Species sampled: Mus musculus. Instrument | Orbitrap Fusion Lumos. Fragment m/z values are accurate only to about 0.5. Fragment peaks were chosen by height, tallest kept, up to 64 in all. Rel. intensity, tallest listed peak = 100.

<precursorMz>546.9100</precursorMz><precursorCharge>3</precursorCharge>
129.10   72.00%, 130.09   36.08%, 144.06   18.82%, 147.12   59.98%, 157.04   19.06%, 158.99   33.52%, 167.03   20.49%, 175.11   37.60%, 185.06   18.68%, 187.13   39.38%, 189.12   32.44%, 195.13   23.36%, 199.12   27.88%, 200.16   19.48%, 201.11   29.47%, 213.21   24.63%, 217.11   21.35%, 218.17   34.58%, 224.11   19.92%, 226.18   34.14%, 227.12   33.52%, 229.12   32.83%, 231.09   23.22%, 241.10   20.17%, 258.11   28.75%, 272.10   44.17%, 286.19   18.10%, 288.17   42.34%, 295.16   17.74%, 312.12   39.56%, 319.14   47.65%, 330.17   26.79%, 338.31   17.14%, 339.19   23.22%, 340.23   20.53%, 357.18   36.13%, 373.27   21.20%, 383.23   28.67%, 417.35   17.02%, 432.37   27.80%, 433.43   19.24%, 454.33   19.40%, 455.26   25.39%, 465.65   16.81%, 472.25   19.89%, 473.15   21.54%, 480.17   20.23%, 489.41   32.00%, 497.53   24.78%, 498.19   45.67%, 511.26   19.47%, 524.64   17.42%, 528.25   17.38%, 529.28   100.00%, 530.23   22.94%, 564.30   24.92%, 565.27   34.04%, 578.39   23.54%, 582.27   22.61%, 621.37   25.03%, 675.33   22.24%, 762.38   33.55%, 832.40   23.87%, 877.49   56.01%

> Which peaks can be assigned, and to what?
{"129.10": "y1-H2O", "147.12": "y1", "201.11": "a2", "226.18": "y2-H2O", "229.12": "b2", "312.12": "b3-H2O", "330.17": "b3", "339.19": "y3-H2O", "357.18": "y3", "417.35": "b4"}

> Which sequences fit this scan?
1. (ac)-GETSGNESDAEYLPK (90%)

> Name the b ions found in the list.
b2, b3 and b4.

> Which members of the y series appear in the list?
y1 and y3.

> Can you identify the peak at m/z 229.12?
m/z 229.12 is due to b2, that is, the first 2 residues (GE), charge 1+.